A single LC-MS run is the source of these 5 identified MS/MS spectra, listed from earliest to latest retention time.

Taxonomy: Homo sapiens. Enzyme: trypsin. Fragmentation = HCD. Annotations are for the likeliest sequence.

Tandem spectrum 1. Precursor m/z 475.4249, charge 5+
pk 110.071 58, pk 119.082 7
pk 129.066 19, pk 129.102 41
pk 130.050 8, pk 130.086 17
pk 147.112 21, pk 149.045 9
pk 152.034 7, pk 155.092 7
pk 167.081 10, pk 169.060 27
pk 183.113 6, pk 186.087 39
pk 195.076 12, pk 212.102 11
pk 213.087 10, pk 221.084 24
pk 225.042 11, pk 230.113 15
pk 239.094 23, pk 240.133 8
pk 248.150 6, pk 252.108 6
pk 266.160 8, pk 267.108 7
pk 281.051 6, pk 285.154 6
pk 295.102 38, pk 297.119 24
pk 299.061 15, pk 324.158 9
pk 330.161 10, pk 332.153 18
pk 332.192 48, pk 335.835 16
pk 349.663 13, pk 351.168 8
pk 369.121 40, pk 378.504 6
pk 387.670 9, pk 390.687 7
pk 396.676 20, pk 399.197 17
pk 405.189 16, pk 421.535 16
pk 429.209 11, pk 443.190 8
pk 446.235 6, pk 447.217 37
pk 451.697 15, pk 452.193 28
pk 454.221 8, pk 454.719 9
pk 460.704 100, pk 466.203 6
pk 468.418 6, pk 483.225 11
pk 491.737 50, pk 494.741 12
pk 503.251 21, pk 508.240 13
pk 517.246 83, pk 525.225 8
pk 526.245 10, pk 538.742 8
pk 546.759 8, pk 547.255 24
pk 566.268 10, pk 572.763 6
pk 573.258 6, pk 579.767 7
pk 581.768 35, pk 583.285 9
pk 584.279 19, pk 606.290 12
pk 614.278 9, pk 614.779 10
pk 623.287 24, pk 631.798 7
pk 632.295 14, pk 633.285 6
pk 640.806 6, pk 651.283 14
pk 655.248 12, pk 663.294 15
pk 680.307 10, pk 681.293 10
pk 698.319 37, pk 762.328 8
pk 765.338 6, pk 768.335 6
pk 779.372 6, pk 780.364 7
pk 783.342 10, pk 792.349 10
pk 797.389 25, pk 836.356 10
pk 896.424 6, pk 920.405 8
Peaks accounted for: {"147.112": "y1", "332.192": "y3", "447.217": "y4", "584.279": "y5", "698.319": "y6", "349.663": "y6^2", "797.389": "y7", "399.197": "y7^2", "491.737": "y9^2", "606.290": "y11^2", "266.160": "b2", "526.245": "b4", "332.153": "b5^2", "792.349": "b6", "396.676": "b6^2", "920.405": "b7", "460.704": "b7^2", "517.246": "b8^2", "581.768": "b9^2", "632.295": "b10^2", "129.102": "y1-H2O", "130.086": "y1-NH3", "429.209": "y4-H2O", "681.293": "y6-NH3", "780.364": "y7-NH3", "390.687": "y7-NH3^2", "483.225": "y9-NH3^2", "547.255": "y10-NH3^2", "248.150": "b2-H2O", "387.670": "b6-H2O^2", "451.697": "b7-H2O^2", "452.193": "b7-NH3^2", "572.763": "b9-H2O^2", "573.258": "b9-NH3^2", "623.287": "b10-H2O^2", "186.087": "int(QG)", "212.102": "int(TQ-H2O)", "230.113": "int(TQ)", "252.108": "int(NH)", "267.108": "int(EH)", "285.154": "int(GQV)", "466.203": "int(VNHN(+0.98))", "110.071": "imm(H)"}
Best hit: HKMEHEQIETQGQVNHN(+0.98)GQK
Certainty: 98%
Other possibilities: none in contention
Theoretical neutral mass: 2372.0928 Da
Cleavages seen: 15 of 19
Order taken from the database: H1-K2, M3-E4, G12-Q13, G18-Q19

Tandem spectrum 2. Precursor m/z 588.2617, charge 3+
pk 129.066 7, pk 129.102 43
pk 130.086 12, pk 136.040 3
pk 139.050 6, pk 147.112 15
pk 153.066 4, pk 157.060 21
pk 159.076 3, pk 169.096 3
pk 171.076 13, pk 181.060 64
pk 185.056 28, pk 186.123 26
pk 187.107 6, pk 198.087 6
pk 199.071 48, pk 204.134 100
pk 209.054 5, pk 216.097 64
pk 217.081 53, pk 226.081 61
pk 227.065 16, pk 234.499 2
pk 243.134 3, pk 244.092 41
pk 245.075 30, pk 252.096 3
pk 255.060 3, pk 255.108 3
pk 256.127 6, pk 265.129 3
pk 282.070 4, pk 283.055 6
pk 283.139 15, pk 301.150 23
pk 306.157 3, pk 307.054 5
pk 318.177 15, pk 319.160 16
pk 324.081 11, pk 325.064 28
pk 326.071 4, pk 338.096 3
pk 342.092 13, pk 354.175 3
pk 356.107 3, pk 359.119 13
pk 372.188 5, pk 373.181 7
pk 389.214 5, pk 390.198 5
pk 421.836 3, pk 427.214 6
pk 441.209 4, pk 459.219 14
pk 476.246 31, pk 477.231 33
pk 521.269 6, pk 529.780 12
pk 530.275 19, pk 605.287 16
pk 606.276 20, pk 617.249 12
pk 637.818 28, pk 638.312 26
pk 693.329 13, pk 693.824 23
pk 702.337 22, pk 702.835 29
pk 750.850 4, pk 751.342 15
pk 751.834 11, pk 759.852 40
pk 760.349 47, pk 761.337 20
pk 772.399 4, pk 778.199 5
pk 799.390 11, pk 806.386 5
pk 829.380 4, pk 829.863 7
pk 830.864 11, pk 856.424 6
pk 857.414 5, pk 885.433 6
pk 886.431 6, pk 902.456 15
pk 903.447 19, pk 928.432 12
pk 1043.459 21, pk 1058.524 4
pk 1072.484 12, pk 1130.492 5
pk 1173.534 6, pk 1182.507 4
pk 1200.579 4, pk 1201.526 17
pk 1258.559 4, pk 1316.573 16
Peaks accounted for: {"147.112": "y1", "204.134": "y2", "319.160": "y3", "390.198": "y4", "477.231": "y5", "606.276": "y6", "806.386": "y8", "903.447": "y9", "530.275": "y10^2", "638.312": "y12^2", "702.835": "y13^2", "760.349": "y14^2", "244.092": "b2", "359.119": "b3", "129.102": "y1-H2O", "130.086": "y1-NH3", "186.123": "y2-H2O", "187.107": "y2-NH3", "301.150": "y3-H2O", "372.188": "y4-H2O", "459.219": "y5-H2O", "702.337": "y7-NH3", "885.433": "y9-H2O", "521.269": "y10-H2O^2", "693.824": "y13-H2O^2", "751.342": "y14-H2O^2", "751.834": "y14-NH3^2", "226.081": "b2-H2O", "227.065": "b2-NH3", "342.092": "b3-NH3", "216.097": "a2", "159.076": "int(SA)", "199.071": "int(TD-H2O)", "217.081": "int(TD)", "243.134": "int(LE)", "245.075": "int(ED)", "373.181": "int(TDR)", "886.431": "y9-H2O 13C"}
Best hit: NEDETDRPSLESAN(+0.98)GK
Certainty: 99%
Other possibilities: none in contention
Theoretical neutral mass: 1761.7653 Da
Cleavages seen: 12 of 15
Order taken from the database: N1-E2, T5-D6, S9-L10

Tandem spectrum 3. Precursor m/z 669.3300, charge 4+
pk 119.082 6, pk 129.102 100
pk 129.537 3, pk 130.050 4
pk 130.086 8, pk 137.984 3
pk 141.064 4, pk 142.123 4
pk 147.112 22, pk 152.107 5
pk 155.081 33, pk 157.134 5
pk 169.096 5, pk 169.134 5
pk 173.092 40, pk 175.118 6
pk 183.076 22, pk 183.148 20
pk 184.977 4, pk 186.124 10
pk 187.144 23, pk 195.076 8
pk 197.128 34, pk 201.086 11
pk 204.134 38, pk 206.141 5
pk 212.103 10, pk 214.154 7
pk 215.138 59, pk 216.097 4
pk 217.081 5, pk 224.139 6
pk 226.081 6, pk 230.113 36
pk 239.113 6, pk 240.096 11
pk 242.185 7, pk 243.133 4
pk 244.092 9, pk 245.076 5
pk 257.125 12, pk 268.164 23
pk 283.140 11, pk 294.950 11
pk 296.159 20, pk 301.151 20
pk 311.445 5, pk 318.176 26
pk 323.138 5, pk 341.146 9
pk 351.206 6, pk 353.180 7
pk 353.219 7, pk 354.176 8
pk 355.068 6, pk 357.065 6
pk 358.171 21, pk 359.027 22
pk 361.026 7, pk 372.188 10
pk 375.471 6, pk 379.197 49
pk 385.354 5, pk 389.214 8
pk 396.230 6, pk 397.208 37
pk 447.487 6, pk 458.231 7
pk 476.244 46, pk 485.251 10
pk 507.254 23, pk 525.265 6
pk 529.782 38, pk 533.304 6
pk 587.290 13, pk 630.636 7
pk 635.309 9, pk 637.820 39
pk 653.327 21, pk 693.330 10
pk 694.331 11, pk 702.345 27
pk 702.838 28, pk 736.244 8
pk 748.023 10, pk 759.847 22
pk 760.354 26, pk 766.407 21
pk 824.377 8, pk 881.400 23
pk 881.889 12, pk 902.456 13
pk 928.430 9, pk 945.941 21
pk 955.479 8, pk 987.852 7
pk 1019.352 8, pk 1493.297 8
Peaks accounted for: {"147.112": "y1", "204.134": "y2", "318.176": "y3", "389.214": "y4", "476.244": "y5", "902.456": "y9", "529.782": "y10^2", "587.290": "y11^2", "637.820": "y12^2", "702.345": "y13^2", "759.847": "y14^2", "824.377": "y15^2", "881.400": "y16^2", "630.636": "y17^3", "201.086": "b2", "129.102": "y1-H2O", "130.086": "y1-NH3", "186.124": "y2-H2O", "301.151": "y3-NH3", "372.188": "y4-NH3", "458.231": "y5-H2O", "230.113": "y5-NH3^2", "693.330": "y13-H2O^2", "183.076": "b2-H2O", "296.159": "b3-H2O", "397.208": "b4-H2O", "525.265": "b5-H2O", "653.327": "b6-H2O", "766.407": "b7-H2O", "173.092": "a2", "187.144": "int(LT-CO)", "197.128": "int(LT-H2O)", "215.138": "int(LT)", "216.097": "int(NE-CO)", "217.081": "int(TD)", "226.081": "int(NE-H2O)", "242.185": "int(LK)", "243.133": "int(LE)", "244.092": "int(NE)", "245.076": "int(ED)", "257.125": "int(QQ)", "358.171": "int(TQQ)", "760.354": "y14^2 13C"}
Best hit: EALTQQLKNEDETDRPSLESANGK selected as M+1
Certainty: 90%
Other possibilities: none in contention
Theoretical neutral mass: 2672.2889 Da
Cleavages seen: 15 of 23
Order taken from the database: E1-A2, L3-L7, P16-E19

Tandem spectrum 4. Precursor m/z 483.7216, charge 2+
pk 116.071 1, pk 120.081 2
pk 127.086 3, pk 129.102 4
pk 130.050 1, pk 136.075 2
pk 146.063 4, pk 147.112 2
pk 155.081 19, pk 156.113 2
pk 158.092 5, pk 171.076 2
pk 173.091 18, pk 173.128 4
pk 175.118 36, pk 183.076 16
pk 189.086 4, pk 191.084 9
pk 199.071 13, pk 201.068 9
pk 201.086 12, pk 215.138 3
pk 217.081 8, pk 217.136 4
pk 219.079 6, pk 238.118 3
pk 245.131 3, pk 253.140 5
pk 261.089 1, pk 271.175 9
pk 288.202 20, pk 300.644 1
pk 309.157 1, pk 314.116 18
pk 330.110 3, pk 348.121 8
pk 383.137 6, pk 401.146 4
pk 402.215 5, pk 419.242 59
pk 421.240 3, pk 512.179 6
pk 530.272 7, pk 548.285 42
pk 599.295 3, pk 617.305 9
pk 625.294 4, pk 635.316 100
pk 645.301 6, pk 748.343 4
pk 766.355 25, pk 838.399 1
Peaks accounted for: {"175.118": "y1", "288.202": "y2", "419.242": "y3", "548.285": "y4", "635.316": "y5", "766.355": "y6", "201.086": "b2", "158.092": "y1-NH3", "271.175": "y2-NH3", "402.215": "y3-NH3", "530.272": "y4-H2O", "617.305": "y5-H2O", "309.157": "y5-H2O^2", "748.343": "y6-H2O", "183.076": "b2-H2O", "314.116": "b3-H2O", "401.146": "b4-H2O", "173.091": "a2", "189.086": "int(SE-CO)", "191.084": "int(MS-CO)", "199.071": "int(SE-H2O)", "201.068": "int(MS-H2O)", "217.081": "int(SE)", "217.136": "int(ML-CO)", "219.079": "int(MS)", "245.131": "int(ML)", "261.089": "int(EM)", "330.110": "int(MSE-H2O)", "348.121": "int(MSE)"}
Best hit: EAMSEMLR
Certainty: 99%
Other possibilities: none in contention
Theoretical neutral mass: 965.4310 Da
Cleavages seen: 6 of 7
Order taken from the database: E1-A2

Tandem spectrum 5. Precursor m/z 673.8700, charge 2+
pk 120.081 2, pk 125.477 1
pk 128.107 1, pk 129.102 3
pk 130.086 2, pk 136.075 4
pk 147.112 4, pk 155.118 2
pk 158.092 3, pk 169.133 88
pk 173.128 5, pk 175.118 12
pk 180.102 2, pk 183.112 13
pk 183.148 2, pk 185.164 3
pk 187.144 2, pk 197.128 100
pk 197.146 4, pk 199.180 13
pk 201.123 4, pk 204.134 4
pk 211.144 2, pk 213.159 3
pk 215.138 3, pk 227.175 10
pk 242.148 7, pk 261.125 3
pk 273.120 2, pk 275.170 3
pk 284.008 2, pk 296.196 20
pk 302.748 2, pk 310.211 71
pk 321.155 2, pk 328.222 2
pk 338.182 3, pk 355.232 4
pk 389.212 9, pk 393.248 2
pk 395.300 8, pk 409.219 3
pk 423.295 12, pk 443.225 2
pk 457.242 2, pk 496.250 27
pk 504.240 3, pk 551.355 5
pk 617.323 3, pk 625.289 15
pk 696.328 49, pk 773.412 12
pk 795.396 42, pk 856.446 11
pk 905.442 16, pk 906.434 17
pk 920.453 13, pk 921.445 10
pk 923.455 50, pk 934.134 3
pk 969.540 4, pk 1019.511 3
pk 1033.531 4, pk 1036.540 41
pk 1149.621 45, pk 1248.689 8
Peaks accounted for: {"175.118": "y1", "338.182": "y2", "409.219": "y3", "496.250": "y4", "625.289": "y5", "696.328": "y6", "795.396": "y7", "923.455": "y8", "1036.540": "y9", "1149.621": "y10", "1248.689": "y11", "197.128": "b2", "310.211": "b3", "423.295": "b4", "551.355": "b5", "158.092": "y1-NH3", "321.155": "y2-NH3", "905.442": "y8-H2O", "906.434": "y8-NH3", "1019.511": "y9-NH3", "169.133": "a2", "395.300": "a4", "185.164": "int(VL-CO)", "199.180": "int(LL-CO)", "213.159": "int(VL)", "227.175": "int(LL)", "242.148": "int(LQ)", "355.232": "int(LLQ)", "136.075": "imm(Y)"}
Best hit: PVLLQVAESAYR selected as M+1
Certainty: 90%
Other possibilities: none in contention
Theoretical neutral mass: 1344.7402 Da
Cleavages seen: 11 of 11
Order taken from the database: none